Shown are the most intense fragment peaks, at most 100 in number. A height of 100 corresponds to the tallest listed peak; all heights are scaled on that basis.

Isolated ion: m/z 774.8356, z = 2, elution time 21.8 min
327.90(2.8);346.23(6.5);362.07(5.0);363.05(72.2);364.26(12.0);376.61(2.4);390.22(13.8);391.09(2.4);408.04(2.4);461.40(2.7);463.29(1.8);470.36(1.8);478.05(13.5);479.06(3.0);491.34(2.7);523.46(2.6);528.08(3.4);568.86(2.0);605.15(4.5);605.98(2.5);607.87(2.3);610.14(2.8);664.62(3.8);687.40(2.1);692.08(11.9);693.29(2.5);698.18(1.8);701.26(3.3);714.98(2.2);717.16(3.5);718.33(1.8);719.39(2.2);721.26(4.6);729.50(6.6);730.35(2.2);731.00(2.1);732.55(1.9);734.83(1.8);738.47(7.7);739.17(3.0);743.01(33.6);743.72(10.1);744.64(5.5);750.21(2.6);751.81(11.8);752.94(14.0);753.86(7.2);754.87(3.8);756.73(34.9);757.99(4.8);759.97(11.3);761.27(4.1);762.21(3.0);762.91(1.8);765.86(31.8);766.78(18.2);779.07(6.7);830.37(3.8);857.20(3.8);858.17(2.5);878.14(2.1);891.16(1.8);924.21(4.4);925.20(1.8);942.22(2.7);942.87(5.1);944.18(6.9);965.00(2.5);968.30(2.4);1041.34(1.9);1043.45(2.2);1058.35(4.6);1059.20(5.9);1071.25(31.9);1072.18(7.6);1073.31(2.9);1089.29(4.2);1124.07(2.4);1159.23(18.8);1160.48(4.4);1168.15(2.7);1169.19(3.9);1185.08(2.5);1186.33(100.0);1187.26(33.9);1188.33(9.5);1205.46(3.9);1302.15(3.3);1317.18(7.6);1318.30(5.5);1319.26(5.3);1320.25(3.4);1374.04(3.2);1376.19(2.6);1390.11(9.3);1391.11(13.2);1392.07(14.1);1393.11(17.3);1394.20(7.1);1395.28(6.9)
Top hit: [TMT6plex]-C[Carbamidomethyl]TNSSYEDMGR
Est. probability: 99%
Mods: a TMT 6/10/11-plex tag on the N-terminus and carbamidomethylation on C1
Formula: C58[13C]4H98N17[15N]O24S2
Calculated monoisotopic mass: 1547.6547 Da
Mass error: +1.2 ppm
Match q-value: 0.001
Measured neutral mass: 1547.657 Da
Peptide ends: one end was not made by the enzyme
Residues whose order the peaks leave open: M9-R11
Peak annotations: y3 (363.05); y4 (478.05); y7 (857.20); y8 (944.18); y9 (1058.35); y10 (1159.23); b1 (390.22); b3 (605.15); b4 (692.08); b5 (779.07); b6 (942.22); b7 (1071.25); b8 (1186.33); b5-H2O (761.27); b6-H2O (924.21); a1 (362.07); parent-H2O(2+) (765.86); b1 M+1 (391.09); y4 M+1 (479.06); y7 M+1 (858.17); b7 M+1 (1072.18); b8 M+1 (1187.26)

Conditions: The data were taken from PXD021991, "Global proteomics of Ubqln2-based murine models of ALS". The study covers Homo sapiens and Mus musculus. Recorded for this sample: material: hippocampus; tmt channels: Ubqln2 knockout and wild type littermates mixed; method: TMT10-plex SPS-MS3, Orbitrap Fusion; fraction: 6. Protein digestion was performed with trypsin. Fragmentation = CID. Fragment masses are of low resolution, good to about 0.5 m/z.